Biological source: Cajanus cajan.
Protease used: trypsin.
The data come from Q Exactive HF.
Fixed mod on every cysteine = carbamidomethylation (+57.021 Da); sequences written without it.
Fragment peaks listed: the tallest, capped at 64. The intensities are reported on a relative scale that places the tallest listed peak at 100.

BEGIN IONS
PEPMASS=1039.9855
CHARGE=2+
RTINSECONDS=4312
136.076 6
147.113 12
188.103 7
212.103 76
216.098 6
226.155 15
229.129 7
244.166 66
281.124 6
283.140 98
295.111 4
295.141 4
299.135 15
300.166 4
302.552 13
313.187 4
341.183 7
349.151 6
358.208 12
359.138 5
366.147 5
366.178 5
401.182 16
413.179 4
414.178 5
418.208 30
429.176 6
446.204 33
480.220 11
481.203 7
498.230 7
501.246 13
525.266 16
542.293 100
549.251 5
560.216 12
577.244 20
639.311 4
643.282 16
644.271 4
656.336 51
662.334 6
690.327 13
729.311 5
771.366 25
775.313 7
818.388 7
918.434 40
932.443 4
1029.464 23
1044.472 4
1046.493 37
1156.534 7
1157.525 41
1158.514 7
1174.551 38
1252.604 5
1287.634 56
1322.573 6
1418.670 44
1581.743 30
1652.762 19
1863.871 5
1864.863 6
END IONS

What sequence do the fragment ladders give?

A precursor at m/z 1039.9855 with charge 2+ means a neutral mass of 2077.956 Da.

y ladder as read from the C-terminus, with water plus a proton (19.018) as the base:
y1 147.113: +128.095 = K
y2 244.166: +97.053 = P
y3 358.208: +114.042 = N
y5 542.293: +184.085 = tentatively P + S, order unknown
y6 656.336: +114.043 = N
y7 771.366: +115.030 = D
y8 918.434: +147.068 = F
y9 1046.493: +128.059 = Q
y10 1174.551: +128.058 = Q
y11 1287.634: +113.083 = L/I
y12 1418.670: +131.036 = M
y13 1581.743: +163.073 = Y
y14 1652.762: +71.019 = A
y16 1863.871: +211.109 = tentatively N + P, order unknown
From: last y ion; to: whole peptide (MH+); difference: 215.09 = tentatively N + T, or Q + S, order unknown

With a proton (1.007) as the starting point, the b ladder from the N-terminus reads:
b2 216.098: +215.091 = tentatively N + T, or Q + S, order unknown
b? 498.230: +282.132 = residues not identified by this step

So far the sequence reads {215.091}{211.109}AYMLQQFDN{184.085}NPK, with masses in place of the unread parts. Any L could be I.

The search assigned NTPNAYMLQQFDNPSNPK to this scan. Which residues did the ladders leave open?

215.091: NT, 215.091 by calculation
211.109: PN, 211.096 by calculation
184.085: PS, 184.085 by calculation
The whole peptide comes to 2077.953 Da, against 2077.956 measured.

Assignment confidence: very high, 99%
Ions assigned:
136.076: Imm-Y
147.113: y1
188.103: a2
212.103: internal PN
216.098: b2
226.155: y2-H2O
244.166: y2
281.124: internal NPS-H2O
283.140: internal PNA
295.111: internal YM
295.141: b3-H2O
299.135: internal NPS
341.183: y3-NH3
349.151: internal NAY
358.208: y3
366.147: internal AYM
413.179: internal NPSN
446.204: internal PNAY
480.220: b5-H2O
481.203: b5-NH3
498.230: b5
501.246: internal MLQQ
525.266: y5-NH3
542.293: y5
577.244: internal PNAYM
639.311: y6-NH3
643.282: b6-H2O
644.271: b6-NH3
656.336: y6
690.327: internal PNAYML
771.366: y7
775.313: b7-NH3
918.434: y8
932.443: y16 2+
1029.464: y9-NH3
1046.493: y9
1156.534: y10-H2O
1157.525: y10-NH3
1174.551: y10
1287.634: y11
1418.670: y12
1581.743: y13
1652.762: y14
1863.871: y16
1864.863: y16 13C